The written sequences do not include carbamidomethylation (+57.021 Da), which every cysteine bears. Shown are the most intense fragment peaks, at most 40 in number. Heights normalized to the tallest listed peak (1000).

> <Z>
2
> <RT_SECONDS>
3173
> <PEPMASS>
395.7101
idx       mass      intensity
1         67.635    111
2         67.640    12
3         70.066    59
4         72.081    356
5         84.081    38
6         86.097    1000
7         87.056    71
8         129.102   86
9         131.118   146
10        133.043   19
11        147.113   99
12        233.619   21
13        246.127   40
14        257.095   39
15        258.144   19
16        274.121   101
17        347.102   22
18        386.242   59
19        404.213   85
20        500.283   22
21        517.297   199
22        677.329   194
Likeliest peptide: ICLGAEK
Confidence: 50%
Not ruled out: ICIGAEK, 50%
Observed mass: 789.406 Da
Matched peaks under the best match: 84.081 (K-NH3 immonium); 86.097 (L/I immonium); 129.102 (y1-H2O); 133.043 (C(cam) immonium); 147.113 (y1); 246.127 (a2); 258.144 (y2-H2O); 274.121 (b2); 404.213 (y4); 517.297 (y5); 677.329 (y6)

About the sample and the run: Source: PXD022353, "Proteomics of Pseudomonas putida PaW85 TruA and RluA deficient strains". Taxonomy: Pseudomonas putida KT2440. Recorded for this sample: strain: PaW85 (KT2440 isogenic); material: whole cells; genotype: wild type; medium: M9 glucose + casamino acids; time: mid-log phase. The protease here was trypsin. The measurements were made on LTQ Orbitrap XL.